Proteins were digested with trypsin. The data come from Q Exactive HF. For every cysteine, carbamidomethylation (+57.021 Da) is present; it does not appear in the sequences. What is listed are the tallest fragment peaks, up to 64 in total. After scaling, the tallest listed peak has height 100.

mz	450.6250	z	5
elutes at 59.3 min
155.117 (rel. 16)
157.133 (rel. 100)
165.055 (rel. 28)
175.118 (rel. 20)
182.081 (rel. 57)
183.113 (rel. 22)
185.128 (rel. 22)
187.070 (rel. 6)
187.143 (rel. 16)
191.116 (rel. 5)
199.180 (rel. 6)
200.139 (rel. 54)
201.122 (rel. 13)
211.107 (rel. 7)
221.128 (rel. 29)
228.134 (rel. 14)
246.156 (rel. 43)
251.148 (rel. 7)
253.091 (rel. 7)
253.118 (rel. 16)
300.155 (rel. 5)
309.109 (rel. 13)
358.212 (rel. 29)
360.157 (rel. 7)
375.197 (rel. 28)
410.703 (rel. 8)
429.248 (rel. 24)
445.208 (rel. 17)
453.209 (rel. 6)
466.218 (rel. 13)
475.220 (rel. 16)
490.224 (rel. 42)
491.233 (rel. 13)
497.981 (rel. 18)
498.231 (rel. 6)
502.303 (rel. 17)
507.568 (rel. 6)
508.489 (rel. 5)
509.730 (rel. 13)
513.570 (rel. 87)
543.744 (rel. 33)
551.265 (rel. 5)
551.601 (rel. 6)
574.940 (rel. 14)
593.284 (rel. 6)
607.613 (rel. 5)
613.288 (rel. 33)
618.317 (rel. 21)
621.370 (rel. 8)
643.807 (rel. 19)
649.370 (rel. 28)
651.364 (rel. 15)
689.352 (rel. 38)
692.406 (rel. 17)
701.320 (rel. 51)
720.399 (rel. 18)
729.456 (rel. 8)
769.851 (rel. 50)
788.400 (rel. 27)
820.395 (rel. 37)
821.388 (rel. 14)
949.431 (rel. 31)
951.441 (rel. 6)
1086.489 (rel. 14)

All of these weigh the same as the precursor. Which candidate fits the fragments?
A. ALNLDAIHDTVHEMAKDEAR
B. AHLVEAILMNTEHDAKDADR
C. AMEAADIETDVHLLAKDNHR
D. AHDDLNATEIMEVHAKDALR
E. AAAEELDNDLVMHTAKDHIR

Candidate A, ALNLDAIHDTVHEMAKDEAR.

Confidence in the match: very strong, 99%
Peaks accounted for: {"157.13": "a2", "175.12": "y1", "183.11": "int TV-H2O", "185.13": "b2", "187.07": "int DA", "200.14": "int AK", "201.12": "int TV", "228.13": "int LN", "246.16": "y2", "251.15": "int IH", "253.09": "int HD", "300.16": "int LDA", "375.20": "y3", "410.70": "y7(2+)", "453.21": "int HDTV", "466.22": "y8-H2O(2+)", "475.22": "y8(2+)", "490.22": "y4", "513.57": "y13(3+)", "543.74": "y9(2+)", "551.27": "y14(3+)", "551.60": "y14(3+) isotope", "574.94": "y15(3+)", "593.28": "y10(2+)", "613.29": "y16(3+)", "618.32": "y5", "643.81": "y11(2+)", "689.35": "y6", "701.32": "y12(2+)", "769.85": "y13(2+)", "820.40": "y7", "949.43": "y8", "1086.49": "y9"}